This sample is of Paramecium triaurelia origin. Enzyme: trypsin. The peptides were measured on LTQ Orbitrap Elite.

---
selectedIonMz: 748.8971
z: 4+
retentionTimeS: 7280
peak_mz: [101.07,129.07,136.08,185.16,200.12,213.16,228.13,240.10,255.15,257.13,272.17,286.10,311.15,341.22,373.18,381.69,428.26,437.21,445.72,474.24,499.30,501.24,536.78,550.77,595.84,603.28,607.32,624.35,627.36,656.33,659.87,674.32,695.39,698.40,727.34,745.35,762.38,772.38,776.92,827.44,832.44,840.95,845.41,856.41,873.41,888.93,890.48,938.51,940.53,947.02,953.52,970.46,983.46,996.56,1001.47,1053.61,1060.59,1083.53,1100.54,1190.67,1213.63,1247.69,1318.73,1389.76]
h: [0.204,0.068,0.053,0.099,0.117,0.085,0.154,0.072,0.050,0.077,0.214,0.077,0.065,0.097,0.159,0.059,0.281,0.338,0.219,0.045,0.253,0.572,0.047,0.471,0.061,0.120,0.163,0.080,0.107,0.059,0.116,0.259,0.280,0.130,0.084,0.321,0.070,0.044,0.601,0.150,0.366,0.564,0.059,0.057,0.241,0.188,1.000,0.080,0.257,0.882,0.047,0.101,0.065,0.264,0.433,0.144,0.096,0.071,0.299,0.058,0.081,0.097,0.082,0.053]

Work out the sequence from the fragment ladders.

Neutral precursor mass: 2991.559 Da, from m/z 748.8971 at charge 4+.

y series, C-terminal end first, starting from the mass of water plus a proton (19.018):
y2 272.17: +253.15 = perhaps P + R (order unknown)
y? 428.26: +156.09 = perhaps R, or G + V (order unknown)
y? 499.30: +71.04 = A
y? 627.36: +128.06 = Q
y? 698.40: +71.04 = A
y? 827.44: +129.04 = E
y? 940.53: +113.09 = L/I
y? 1053.61: +113.08 = L/I
y? 1190.67: +137.06 = H
y? 1247.69: +57.02 = G
y? 1318.73: +71.04 = A
y? 1389.76: +71.03 = A
Delta (MH+ - last y): 1602.81 = a gap that this step does not resolve

From a start of one proton (1.007), the b ions read from the N-terminal end:
b? 474.24: +473.23 = a gap that this step does not resolve
b? 603.28: +129.04 = E
b? 674.32: +71.04 = A
b? 745.35: +71.03 = A
b? 873.41: +128.06 = Q
b? 1001.47: +128.06 = Q
b? 1100.54: +99.07 = V
b? 1213.63: +113.09 = L/I

From b 1213.63, y 1389.76 and the neutral mass: 390.18 = a gap that this step does not resolve

So far the sequence reads <473.23>EAAQQVL<390.18>AAGHLLEAQA<156.09><253.15>, with masses in place of the unread parts. L = Leu or Ile.

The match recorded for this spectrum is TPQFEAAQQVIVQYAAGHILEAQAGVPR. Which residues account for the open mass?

Gap 473.23 -> TPQF (473.227)
Gap 390.18 -> VQY (390.190)
Gap 156.09 -> GV (156.090)
Gap 253.15 -> PR (253.154)
The whole peptide comes to 2991.557 Da, against 2991.559 measured.

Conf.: 0.85
Other possibilities: PTQFEAAQQVIVQYAAGHILEAQAGVPR 0.15
Matched peaks, taking the likeliest candidate: 272.17 = y(2) | 428.26 = y(4) | 499.30 = y(5) | 627.36 = y(6) | 698.40 = y(7) | 827.44 = y(8) | 940.53 = y(9) | 1053.61 = y(10) | 1190.67 = y(11) | 595.84 = y(11)^2 | 1247.69 = y(12) | 624.35 = y(12)^2 | 1318.73 = y(13) | 659.87 = y(13)^2 | 1389.76 = y(14) | 695.39 = y(14)^2 | 776.92 = y(15)^2 | 840.95 = y(16)^2 | 890.48 = y(17)^2 | 947.02 = y(18)^2 | 996.56 = y(19)^2 | 1060.59 = y(20)^2 | 474.24 = b(4) | 603.28 = b(5) | 674.32 = b(6) | 745.35 = b(7) | 873.41 = b(8) | 1001.47 = b(9) | 1100.54 = b(10) | 1213.63 = b(11) | 255.15 = y(2)-NH3 | 832.44 = y(16)-NH3^2 | 938.51 = y(18)-NH3^2 | 727.34 = b(7)-H2O | 983.46 = b(9)-H2O | 213.16 = internal-VI | 228.13 = internal-QV | 257.13 = internal-QQ | 341.22 = internal-QVI | 101.07 = imm(Q) | 136.08 = imm(Y)